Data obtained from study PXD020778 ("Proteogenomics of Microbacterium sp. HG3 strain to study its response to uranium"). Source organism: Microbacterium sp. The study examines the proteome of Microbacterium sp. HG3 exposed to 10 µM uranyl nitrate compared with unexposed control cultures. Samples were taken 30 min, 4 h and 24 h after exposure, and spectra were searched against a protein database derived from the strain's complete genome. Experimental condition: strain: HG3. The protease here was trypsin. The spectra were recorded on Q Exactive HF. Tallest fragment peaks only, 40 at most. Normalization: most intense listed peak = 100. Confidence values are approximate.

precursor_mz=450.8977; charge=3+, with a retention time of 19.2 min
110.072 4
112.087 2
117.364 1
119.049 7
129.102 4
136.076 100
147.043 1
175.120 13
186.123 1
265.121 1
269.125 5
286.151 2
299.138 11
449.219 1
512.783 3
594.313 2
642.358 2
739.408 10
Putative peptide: YYERPPQIER (prob. 0.99)
Chemical formula: C61H91N17O18; Mass error: -1.1 ppm; Matched intensity: 84%; Backbone bonds with an ion: 5 of 9
Assigned peaks: [(112.087, "R-NH3 immonium"), (136.076, "Y immonium"), (175.120, "y1"), (286.151, "y2-H2O"), (299.138, "a2"), (512.783, "y8++"), (594.313, "y9++"), (642.358, "y5"), (739.408, "y6")]